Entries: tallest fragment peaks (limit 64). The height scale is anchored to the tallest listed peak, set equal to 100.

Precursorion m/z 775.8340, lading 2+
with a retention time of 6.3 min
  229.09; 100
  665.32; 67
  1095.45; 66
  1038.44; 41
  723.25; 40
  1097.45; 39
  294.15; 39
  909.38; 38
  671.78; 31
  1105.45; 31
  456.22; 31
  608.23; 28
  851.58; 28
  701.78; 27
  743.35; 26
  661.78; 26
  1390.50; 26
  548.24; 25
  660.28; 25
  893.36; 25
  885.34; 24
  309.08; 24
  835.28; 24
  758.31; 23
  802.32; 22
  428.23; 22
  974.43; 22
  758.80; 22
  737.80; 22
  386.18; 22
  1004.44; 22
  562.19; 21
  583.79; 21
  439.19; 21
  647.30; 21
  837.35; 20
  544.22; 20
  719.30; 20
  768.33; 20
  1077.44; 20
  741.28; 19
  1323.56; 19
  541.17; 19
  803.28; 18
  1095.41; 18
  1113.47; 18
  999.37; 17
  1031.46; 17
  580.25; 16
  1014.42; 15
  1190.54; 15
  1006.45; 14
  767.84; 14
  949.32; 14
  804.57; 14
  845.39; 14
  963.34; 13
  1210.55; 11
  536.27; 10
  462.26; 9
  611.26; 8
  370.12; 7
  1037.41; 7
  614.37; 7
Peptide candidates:
#1 NNNIGEDEEELM(+15.99)K	high, 99%
PTMs: oxidation on M12; Precursor error: -2.0 ppm; Explained intensity: 37%; Cleavages seen: 7 of 12; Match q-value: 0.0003; Residues the ladder does not order: N3-I4, D7-E8, E10-L11, M12-K13
Ion assignments:
229.09 b2
665.32 y5
1095.45 y9
1038.44 y8
294.15 y2
909.38 y7
456.22 b4
661.78 y11^2
548.24 y9^2
974.43 y8-CH4SO
439.19 b4-NH3
647.30 y5-H2O
1077.44 y9-H2O
1031.46 y9-CH4SO
1190.54 y10-H2O
845.39 y7-CH4SO
536.27 y4

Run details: Cleavage enzyme: trypsin.